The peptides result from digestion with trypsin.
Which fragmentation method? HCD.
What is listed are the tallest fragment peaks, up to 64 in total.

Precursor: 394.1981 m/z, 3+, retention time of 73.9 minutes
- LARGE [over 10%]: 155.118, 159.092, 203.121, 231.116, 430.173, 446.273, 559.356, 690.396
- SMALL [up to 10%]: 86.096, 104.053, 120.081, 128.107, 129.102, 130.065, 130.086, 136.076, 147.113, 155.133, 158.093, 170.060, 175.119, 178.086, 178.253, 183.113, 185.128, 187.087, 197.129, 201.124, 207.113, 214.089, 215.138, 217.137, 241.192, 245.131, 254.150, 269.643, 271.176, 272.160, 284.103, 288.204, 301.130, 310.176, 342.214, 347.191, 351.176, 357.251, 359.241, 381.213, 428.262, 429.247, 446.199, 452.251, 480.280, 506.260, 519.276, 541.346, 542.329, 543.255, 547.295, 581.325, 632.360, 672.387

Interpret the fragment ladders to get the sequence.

Since the precursor at m/z 394.1981 has charge 3+, its neutral mass is 1179.572 Da.

y ladder, read from the C-terminal end, beginning with water plus a proton (19.018):
y1 147.113: +128.095 = K
y2 310.176: +163.063 = Y
y3 381.213: +71.037 = A
y4 452.251: +71.038 = A
Taking the last y ion from MH+ leaves 728.33 = a gap (residues unknown)

With a proton (1.007) as the starting point, the b ladder from the N-terminus reads:
b2 301.130: +300.123 = a gap that could be H + Y, or N + W
b3 430.173: +129.043 = E
b4 543.255: +113.082 = L/I

The complement of y 452.251 lies 186.08 from b 543.255: W

What the steps support is <300.123>ELWAAYK; they leave the rest open. Read L as L or I.

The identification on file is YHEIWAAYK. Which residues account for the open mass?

The gap of 300.123 is YH, calculated 300.122.
The peptide's calculated mass is 1179.571 Da.

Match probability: 99%
Fragment annotation: immonium L/I at 86.10; y1-H2O at 129.10; y1-NH3 at 130.09; immonium Y at 136.08; y1 at 147.11; immonium W at 159.09; b2 at 301.13; y2 at 310.18; y3 at 381.21; b3 at 430.17; y4 at 452.25; b4 at 543.26